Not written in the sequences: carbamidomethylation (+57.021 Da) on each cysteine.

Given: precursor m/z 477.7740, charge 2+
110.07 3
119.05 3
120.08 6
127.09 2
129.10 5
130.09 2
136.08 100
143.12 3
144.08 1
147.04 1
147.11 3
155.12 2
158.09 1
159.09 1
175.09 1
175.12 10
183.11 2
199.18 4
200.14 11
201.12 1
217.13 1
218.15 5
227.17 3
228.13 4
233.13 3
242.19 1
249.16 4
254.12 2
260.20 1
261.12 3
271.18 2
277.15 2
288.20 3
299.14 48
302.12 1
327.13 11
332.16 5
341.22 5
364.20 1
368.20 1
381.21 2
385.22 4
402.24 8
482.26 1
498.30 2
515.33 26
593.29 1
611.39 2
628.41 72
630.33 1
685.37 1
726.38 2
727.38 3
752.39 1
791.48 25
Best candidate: YYLLNIR
Probability: 0.99
Modifications: none
Calculated monoisotopic mass: 953.5335 Da
Precursor mass error: -0.0 ppm
Share of listed intensity explained: 82%
Cleavages seen: 6 of 6
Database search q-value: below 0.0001
Measured neutral mass: 953.533 Da
Ions assigned:
* 175.12 = y(1)
* 288.20 = y(2)
* 402.24 = y(3)
* 515.33 = y(4)
* 628.41 = y(5)
* 791.48 = y(6)
* 327.13 = b(2)
* 158.09 = y(1)-17
* 271.18 = y(2)-17
* 385.22 = y(3)-17
* 498.30 = y(4)-17
* 611.39 = y(5)-17
* 299.14 = a(2)
* 199.18 = internal-LL-28
* 200.14 = internal-LN-28
* 227.17 = internal-LL
* 228.13 = internal-LN
* 249.16 = internal-YL-28
* 277.15 = internal-YL
* 341.22 = internal-LLN
* 136.08 = imm(Y)

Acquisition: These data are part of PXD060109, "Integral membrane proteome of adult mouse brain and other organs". Sample organism: Mus musculus. Sample conditions: genotype: wild type; material: kidney; extract: integral membrane fraction (carbonate-extracted); time: adult. Protein cleavage by trypsin.